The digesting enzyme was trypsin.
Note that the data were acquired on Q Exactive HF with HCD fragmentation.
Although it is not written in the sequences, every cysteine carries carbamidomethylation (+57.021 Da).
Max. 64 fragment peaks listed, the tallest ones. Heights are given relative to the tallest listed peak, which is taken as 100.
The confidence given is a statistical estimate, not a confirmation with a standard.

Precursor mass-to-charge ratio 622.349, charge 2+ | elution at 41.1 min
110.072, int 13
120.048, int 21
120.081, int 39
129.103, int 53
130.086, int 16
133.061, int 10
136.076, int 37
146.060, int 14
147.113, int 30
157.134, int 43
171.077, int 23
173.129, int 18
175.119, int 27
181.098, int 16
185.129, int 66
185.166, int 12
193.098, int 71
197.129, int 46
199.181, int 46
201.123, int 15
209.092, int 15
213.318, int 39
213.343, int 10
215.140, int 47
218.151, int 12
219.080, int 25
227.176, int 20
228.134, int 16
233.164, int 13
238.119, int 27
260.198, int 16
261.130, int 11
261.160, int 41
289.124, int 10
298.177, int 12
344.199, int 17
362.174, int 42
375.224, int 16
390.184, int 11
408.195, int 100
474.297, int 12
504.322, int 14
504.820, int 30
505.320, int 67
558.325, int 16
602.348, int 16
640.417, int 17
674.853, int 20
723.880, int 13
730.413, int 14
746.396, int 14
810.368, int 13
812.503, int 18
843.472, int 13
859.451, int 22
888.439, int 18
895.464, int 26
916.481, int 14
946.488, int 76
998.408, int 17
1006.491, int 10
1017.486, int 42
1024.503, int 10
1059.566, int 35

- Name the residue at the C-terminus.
  Lysine, K.

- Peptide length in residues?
  A total of 11 residues.

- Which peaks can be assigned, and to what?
  147.113,y1 +K
260.198,y2 +L
375.224,y3 +D
474.297,y4 +V
602.348,y5 +Q
730.413,y6 +Q
859.451,y7 +E
946.488,y8 +S
1059.566,y9 +L
185.129,b2 +LA
129.103,y1-18
130.086,y1-17
157.134,a2

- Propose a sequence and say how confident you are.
  LALSEQQVDLK
P(correct): 99%
Lower-ranked matches: n/a

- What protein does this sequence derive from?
  TBC1 domain family member 13 (tbc1d13, A9JSV4), residues 14 to 24.